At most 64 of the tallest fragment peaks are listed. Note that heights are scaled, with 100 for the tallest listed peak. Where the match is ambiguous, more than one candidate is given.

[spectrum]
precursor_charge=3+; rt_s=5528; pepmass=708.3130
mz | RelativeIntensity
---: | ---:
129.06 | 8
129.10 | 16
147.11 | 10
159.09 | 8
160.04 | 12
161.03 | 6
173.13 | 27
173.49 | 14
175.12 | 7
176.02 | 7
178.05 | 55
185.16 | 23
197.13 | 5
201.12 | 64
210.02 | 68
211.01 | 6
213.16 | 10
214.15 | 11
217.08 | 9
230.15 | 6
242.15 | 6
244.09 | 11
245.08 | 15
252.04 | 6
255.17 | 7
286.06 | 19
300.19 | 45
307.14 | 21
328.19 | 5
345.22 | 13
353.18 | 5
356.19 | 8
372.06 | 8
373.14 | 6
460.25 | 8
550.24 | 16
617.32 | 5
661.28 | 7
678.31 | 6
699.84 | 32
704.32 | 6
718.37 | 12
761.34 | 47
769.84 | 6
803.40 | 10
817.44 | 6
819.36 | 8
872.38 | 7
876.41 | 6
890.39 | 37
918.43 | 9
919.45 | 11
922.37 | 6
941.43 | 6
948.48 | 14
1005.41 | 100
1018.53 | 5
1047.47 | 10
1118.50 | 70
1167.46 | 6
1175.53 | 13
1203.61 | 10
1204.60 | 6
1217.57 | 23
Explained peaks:
  147.11 y1
  307.14 y2
  550.24 y4
  678.31 y5
  922.37 y7
  819.36 y13 2+
  129.06 b2
  244.09 b3
  373.14 b4
  129.10 y1-H2O
  661.28 y5-NH3
  159.09 immonium W
Top candidate: AGDELTKIEDEDEQGWC[Carbamidomethyl]K (90%)
Modified residues: carbamidomethylation on C17; Formula: C88H135N23O36S; Calculated monoisotopic mass: 2121.9161 Da; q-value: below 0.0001; Protein: Protein kinase C and casein kinase substrate in neurons protein 2 (Pacsin2, Q9WVE8); Residues: 449-466

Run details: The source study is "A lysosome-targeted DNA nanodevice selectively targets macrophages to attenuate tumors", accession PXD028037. Organism(s): Mus musculus. Cells lysed in 4% sodium deoxycholate, reduced with DTT, alkylated with iodoacetamide, trypsin digested overnight, SDC removed by TFA precipitation, desalted on Oasis HLB µElution plate; LC-MS/MS on Orbitrap Fusion Lumos. The digesting enzyme was trypsin. The fragmentation method was HCD, and the measurements were made on Orbitrap Fusion Lumos.